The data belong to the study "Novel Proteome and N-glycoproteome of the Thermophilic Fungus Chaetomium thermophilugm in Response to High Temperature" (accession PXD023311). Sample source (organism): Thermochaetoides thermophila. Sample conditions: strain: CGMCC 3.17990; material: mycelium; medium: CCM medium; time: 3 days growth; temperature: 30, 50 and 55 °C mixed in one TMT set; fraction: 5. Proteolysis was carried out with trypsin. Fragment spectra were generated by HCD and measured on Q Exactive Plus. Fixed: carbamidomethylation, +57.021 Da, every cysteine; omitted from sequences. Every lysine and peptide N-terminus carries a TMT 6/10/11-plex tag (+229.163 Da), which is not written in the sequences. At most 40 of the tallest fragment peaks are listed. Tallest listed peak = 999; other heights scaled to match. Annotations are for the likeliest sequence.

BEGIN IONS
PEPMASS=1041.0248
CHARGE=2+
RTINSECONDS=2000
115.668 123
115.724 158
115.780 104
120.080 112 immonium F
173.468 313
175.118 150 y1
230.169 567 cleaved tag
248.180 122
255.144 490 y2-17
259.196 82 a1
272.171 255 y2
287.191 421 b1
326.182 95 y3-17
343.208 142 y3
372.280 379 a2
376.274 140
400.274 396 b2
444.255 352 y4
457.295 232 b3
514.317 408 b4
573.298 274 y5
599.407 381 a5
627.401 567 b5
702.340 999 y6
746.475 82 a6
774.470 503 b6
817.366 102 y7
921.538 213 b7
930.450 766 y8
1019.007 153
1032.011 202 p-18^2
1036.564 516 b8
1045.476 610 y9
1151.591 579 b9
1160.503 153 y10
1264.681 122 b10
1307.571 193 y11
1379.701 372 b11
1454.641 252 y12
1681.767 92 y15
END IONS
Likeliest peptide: GIGGIFFDDLDEQ(deam)TAPR
Est. probability: 0.99
Runners-up: nothing close
Modified residues: deamidation on Q13
Calculated mass: 2080.0316 Da
Explained intensity: 91%
Bond coverage: 16 of 16
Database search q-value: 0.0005
Protein match: coproporphyrinogen oxidase (CTHT_0005000, G0RY10)
Protein positions: 215-231
Measured neutral mass: 2080.035 Da
Order not fixed by the main ion series: none